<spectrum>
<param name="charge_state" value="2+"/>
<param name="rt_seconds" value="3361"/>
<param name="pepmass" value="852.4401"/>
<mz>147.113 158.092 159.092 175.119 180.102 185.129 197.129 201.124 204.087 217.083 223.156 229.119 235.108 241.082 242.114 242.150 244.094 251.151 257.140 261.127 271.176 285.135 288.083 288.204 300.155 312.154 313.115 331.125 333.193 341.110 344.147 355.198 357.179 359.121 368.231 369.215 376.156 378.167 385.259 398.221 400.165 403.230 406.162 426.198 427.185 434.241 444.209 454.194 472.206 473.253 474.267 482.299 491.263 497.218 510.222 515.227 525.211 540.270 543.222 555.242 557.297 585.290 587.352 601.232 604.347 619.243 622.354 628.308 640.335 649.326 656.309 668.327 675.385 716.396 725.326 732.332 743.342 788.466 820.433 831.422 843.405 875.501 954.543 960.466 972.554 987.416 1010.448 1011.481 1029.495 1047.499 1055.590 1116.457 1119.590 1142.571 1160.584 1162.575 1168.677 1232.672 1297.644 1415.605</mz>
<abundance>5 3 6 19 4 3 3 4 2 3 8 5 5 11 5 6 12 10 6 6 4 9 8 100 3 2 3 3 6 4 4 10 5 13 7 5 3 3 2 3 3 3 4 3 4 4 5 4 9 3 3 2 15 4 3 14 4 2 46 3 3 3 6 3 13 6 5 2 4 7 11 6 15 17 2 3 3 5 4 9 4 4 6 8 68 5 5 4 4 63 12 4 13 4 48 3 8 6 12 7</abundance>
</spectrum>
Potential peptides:
1. LN[Deamidated]N[Deamidated]GALM[Oxidation]PSIALGTWK, probability 0.99
Mods: deamidation on N2, deamidation on N3 and oxidation on M7
Mass error: +3.3 ppm
Intensity explained: 34%
Cleavages seen: 13 of 15
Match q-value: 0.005
Matched peaks: 147.113 (y1), 333.193 (y2), 434.241 (y3), 491.263 (y4), 604.347 (y5), 675.385 (y6), 788.466 (y7), 875.501 (y8), 972.554 (y9), 1119.590 (y10), 1232.672 (y11), 229.119 (b2), 344.147 (b3), 472.206 (b5), 585.290 (b6), 732.332 (b7), 1029.495 (b10), 473.253 (y4-H2O), 954.543 (y9-H2O), 1055.590 (y10-CH4SO), 1168.677 (y11-CH4SO), 454.194 (b5-H2O), 668.327 (b7-CH4SO), 1011.481 (b10-H2O), 201.124 (a2), 444.209 (a5), 557.297 (a6), 242.150 (int(GAL)), 244.094 (int(N[Deamidated]GA)), 288.083 (int(N[Deamidated]N[Deamidated]G)), 357.179 (int(N[Deamidated]GAL)), 359.121 (int(N[Deamidated]N[Deamidated]GA)), 369.215 (int(PSIA)), 482.299 (int(PSIAL)), 159.092 (Imm-W)

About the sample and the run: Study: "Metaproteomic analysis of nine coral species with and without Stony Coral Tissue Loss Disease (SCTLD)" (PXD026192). Experimental condition: organism: Pseudodiploria clivosa; material: coral nubbin (tissue with skeleton). Protease: trypsin. The data come from Orbitrap Fusion Lumos.